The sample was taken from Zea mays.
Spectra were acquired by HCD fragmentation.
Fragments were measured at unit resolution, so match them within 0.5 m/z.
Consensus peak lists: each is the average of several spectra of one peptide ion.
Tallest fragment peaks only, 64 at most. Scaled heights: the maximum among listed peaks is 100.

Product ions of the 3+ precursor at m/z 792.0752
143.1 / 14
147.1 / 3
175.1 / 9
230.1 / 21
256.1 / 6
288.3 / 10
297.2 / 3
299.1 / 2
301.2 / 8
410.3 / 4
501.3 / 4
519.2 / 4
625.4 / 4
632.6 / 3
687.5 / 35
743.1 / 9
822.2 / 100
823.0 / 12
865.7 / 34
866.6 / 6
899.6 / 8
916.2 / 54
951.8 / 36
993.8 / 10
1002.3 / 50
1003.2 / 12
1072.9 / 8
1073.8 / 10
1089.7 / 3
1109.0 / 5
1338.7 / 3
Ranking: {"SAAAATATSPGPGASSPPAGPRPEIR": 0.90}
Elemental formula: C100H164N32O35 | Monoisotopic mass: 2373.2037 Da | Share of listed intensity explained: 77% | Cleavages seen: 12 of 25
Fragment annotation: {"175.1": "y1", "288.3": "y2", "1089.7": "y10", "632.6": "y12++", "822.2": "y17++", "865.7": "y18++", "916.2": "y19++", "951.8": "y20++", "1002.3": "y21++", "1072.9": "y23++", "1109.0": "y24++", "230.1": "b3", "301.2": "b4", "687.5": "y14-H2O++"}